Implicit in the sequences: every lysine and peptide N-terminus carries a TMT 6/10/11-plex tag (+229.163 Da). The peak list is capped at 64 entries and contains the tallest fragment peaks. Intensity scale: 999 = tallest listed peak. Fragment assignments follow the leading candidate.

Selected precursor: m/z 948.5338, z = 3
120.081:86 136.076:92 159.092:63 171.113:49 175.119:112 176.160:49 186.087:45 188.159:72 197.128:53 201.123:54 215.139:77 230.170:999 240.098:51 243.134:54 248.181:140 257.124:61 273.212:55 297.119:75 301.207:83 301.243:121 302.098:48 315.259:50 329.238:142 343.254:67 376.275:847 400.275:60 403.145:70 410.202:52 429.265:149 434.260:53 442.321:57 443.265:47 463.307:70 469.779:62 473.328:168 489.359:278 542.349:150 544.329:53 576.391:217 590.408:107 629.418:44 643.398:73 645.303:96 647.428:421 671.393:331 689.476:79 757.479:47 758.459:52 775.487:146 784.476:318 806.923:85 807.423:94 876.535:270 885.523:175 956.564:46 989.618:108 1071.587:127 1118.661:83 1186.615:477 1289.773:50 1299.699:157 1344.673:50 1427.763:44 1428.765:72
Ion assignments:
* 230.170 = cleaved tag
* 376.275 = y1
* 1186.615 = b9
* 647.428 = y4
* 671.393 = b4
* 784.476 = b5
* 489.359 = y2
* 876.535 = y6
* 885.523 = b6
* 1299.699 = b10
* 542.349 = b3
* 429.265 = b2
* 775.487 = y5
* 1071.587 = b8
* 989.618 = y7
* 590.408 = y3
* 301.207 = b1
* 1118.661 = y8
* 215.139 = LT internal
* 643.398 = a4
* 1428.765 = b11 M+1
* 403.145 = TADD internal
* 257.124 = QQ internal
* 273.212 = a1
* 243.134 = IE internal
* 197.128 = LT-H2O internal
* 758.459 = y5-NH3
* 171.113 = GL internal
* 302.098 = ADD internal
* 757.479 = y5-H2O
* 956.564 = b7
* 186.087 = QG internal
* 629.418 = y4-H2O
* 1427.763 = b11
Likeliest peptide: AQIELTADDIQQGLEITQGTIK (0.99)
Modified residues: only the fixed ones; Chemical formula: C118[13C]8H213N29[15N]2O42; Calculated monoisotopic mass: 2842.5693 Da; Precursor mass error: +3.6 ppm; Bonds covered: 19 of 21; Protein's organism: Drosophila melanogaster

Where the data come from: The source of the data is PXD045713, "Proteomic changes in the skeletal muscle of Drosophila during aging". Material from Drosophila melanogaster was analysed. Recorded for this sample: run type: fraction series; strain: w1118; material: thorax (skeletal muscle), male; mixed conditions: age 1 week and 8 weeks; fraction: 15. The sample was digested using trypsin. Fragmentation by HCD; spectra measured on Orbitrap Fusion.